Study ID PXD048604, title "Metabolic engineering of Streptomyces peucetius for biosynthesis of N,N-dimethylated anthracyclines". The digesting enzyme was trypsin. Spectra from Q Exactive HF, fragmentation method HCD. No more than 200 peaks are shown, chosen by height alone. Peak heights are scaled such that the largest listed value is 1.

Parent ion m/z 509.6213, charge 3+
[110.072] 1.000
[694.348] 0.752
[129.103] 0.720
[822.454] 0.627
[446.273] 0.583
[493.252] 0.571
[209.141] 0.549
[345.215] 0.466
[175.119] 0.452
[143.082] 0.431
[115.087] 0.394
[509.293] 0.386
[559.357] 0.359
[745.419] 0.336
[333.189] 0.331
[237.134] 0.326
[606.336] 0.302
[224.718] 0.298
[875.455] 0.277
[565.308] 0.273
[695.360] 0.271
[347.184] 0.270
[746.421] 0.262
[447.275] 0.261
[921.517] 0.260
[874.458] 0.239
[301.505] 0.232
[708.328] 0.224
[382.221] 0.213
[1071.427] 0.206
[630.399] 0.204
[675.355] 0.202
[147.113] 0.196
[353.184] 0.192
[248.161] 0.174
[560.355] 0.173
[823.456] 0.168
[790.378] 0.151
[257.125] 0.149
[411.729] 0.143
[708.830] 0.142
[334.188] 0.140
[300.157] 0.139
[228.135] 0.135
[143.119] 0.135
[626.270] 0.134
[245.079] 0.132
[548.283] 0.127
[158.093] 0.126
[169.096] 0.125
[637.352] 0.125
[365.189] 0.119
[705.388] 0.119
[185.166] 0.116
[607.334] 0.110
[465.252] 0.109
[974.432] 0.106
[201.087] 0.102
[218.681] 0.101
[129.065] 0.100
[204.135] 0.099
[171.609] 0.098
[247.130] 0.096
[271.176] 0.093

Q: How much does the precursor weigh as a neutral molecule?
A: Neutral mass: 1525.842 Da; formula: (m/z − 1.00728) × 3.

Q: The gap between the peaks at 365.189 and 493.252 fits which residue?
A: Subtraction gives 128.063, which matches the residue mass of glutamine (Q) (128.059).

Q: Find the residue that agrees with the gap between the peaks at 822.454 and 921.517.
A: A residue mass of 99.068, that of valine (V), matches the observed gap of 99.063.

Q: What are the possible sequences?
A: HVQQLVKENYLR 0.99

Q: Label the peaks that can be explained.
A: {"175.119": "y1", "565.308": "y4", "694.348": "y5", "822.454": "y6", "411.729": "y6^2", "921.517": "y7", "237.134": "b2", "365.189": "b3", "493.252": "b4", "247.130": "b4^2", "606.336": "b5", "158.093": "y1-17", "271.176": "y2-17", "548.283": "y4-17", "637.352": "y10-17^2", "347.184": "b3-18", "209.141": "a2", "228.135": "int VQ", "257.125": "int QQ", "110.072": "imm. H", "607.334": "b5+i", "823.456": "y6+i"}

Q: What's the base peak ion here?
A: m/z 110.072 is assigned as imm. H, that is, the immonium ion of histidine.